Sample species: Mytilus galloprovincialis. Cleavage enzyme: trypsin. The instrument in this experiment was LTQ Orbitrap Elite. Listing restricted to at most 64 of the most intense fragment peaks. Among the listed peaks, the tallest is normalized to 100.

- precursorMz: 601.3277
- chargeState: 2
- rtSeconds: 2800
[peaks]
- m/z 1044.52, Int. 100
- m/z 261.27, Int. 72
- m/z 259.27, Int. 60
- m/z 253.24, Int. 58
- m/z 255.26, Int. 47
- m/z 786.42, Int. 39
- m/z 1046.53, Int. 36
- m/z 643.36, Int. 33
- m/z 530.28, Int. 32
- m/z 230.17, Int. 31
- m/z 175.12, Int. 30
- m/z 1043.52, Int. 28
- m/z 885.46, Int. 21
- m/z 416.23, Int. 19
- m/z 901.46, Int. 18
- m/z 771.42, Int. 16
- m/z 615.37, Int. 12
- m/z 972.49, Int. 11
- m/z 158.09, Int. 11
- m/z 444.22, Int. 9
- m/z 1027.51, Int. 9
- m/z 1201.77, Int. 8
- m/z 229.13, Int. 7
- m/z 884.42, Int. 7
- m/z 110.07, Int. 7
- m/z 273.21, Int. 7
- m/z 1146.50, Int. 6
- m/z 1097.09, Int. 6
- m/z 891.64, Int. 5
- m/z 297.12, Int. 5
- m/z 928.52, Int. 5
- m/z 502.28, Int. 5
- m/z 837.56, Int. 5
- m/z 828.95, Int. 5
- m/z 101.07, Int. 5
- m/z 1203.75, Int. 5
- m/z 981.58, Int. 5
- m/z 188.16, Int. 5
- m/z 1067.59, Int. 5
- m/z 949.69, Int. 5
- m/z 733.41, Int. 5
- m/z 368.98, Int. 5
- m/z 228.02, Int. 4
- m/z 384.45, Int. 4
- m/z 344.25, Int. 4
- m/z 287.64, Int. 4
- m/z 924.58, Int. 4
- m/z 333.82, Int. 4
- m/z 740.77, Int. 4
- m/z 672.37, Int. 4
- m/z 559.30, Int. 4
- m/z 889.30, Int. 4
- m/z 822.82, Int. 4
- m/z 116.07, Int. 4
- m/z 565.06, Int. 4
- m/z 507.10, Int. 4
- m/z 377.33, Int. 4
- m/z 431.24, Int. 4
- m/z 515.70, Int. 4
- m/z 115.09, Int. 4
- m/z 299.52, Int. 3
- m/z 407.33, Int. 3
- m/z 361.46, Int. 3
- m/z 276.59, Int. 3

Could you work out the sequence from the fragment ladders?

Charge 2+ and m/z 601.3277 put the neutral mass of the precursor at 1200.641 Da.

y fragments, read from the C-terminus, starting with one water and one proton (19.018):
y1 175.12: +156.10 = R
y 431.24: +256.12 = maybe Q + Q
y 559.30: +128.06 = Q
y 672.37: +113.07 = L/I
y 786.42: +114.05 = N
y 901.46: +115.04 = D
Step from the final y ion to the whole peptide (MH+): 300.19 = A with the terminal +229.16

Starting from a proton (1.007), the b series reads from the N-terminus:
b 416.23: +415.22 = maybe W, or A + D, or E + G, after taking off the terminal +229.16; order not shown
b 530.28: +114.05 = N
b 643.36: +113.08 = L/I
b 771.42: +128.06 = Q
b 885.46: +114.04 = N
Interval from the last b ion to the full peptide (MH+ less H2O): 298.18 = residues left unassigned

From b 885.46, y 175.12 and the neutral mass: 142.08 = maybe A + A

Partial sequence: (tmt)-ADNLQN[gap 142.08]R. L stands for leucine or isoleucine, which have the same mass.

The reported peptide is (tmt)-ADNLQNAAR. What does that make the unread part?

Gap 142.08 -> AA (142.074)
Total: 1200.641 Da calculated, 1200.641 Da from the precursor.

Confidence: almost certain, 99%
Peak labels: [(786.42, "y7"), (643.36, "b4"), (530.28, "b3"), (230.17, "cleaved tag"), (175.12, "y1"), (885.46, "b6"), (416.23, "b2"), (901.46, "y8"), (771.42, "b5"), (615.37, "a4"), (158.09, "y1-NH3"), (229.13, "y2-NH3"), (884.42, "y8-NH3"), (273.21, "a1"), (502.28, "a3"), (101.07, "imm(Q)"), (672.37, "y6"), (559.30, "y5"), (431.24, "y4")]